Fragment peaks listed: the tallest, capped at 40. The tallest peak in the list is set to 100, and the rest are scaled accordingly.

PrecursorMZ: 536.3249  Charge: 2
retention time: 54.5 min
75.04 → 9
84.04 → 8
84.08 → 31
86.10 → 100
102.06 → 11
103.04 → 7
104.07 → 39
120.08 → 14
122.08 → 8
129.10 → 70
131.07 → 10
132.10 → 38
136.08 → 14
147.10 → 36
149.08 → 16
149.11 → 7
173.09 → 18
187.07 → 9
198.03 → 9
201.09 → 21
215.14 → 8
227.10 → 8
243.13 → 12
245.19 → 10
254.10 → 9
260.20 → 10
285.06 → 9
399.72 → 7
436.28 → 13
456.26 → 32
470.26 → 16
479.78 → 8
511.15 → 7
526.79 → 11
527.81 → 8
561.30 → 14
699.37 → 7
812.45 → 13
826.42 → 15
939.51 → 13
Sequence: AELKQELKL (prob. 0.99)
PTMs: none; Calculated mass: 1070.6336 Da; Precursor error: +1.6 ppm; Bonds covered: 4 of 8; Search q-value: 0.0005; Protein match: Myocardin-related transcription factor A (MRTFA, Q969V6); Location: 353-361; Taxon: Homo sapiens; Observed mass: 1070.635 Da; Order taken from the database: A1-E2, L3-E6
Ions assigned:
75.04 → 9 = none
84.04 → 8 = immonium E-H2O
84.08 → 31 = immonium K-NH3
86.10 → 100 = immonium L/I
102.06 → 11 = immonium E
103.04 → 7 = none
104.07 → 39 = none
120.08 → 14 = none
122.08 → 8 = none
129.10 → 70 = none
131.07 → 10 = none
132.10 → 38 = y1
136.08 → 14 = none
147.10 → 36 = none
149.08 → 16 = none
149.11 → 7 = none
173.09 → 18 = a2
187.07 → 9 = none
198.03 → 9 = none
201.09 → 21 = b2
215.14 → 8 = none
227.10 → 8 = none
243.13 → 12 = none
245.19 → 10 = none
254.10 → 9 = none
260.20 → 10 = y2
285.06 → 9 = none
399.72 → 7 = none
436.28 → 13 = y7^2
456.26 → 32 = none
470.26 → 16 = none
479.78 → 8 = none
511.15 → 7 = none
526.79 → 11 = none
527.81 → 8 = precursor-NH3^2
561.30 → 14 = none
699.37 → 7 = b6
812.45 → 13 = b7
826.42 → 15 = none
939.51 → 13 = none

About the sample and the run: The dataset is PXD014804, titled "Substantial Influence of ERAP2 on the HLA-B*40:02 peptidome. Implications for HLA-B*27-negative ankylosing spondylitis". Taxon: Homo sapiens. Conditions of this sample: strain: HMy2.C1R transfected with HLA-B*40:02; material: B lymphoblastoid cells; extract: HLA class I-bound peptides (W6/32 immunoaffinity, acid elution). The spectra come from peptides that were not subjected to protease digestion. Instrument: Q Exactive; fragmentation: HCD.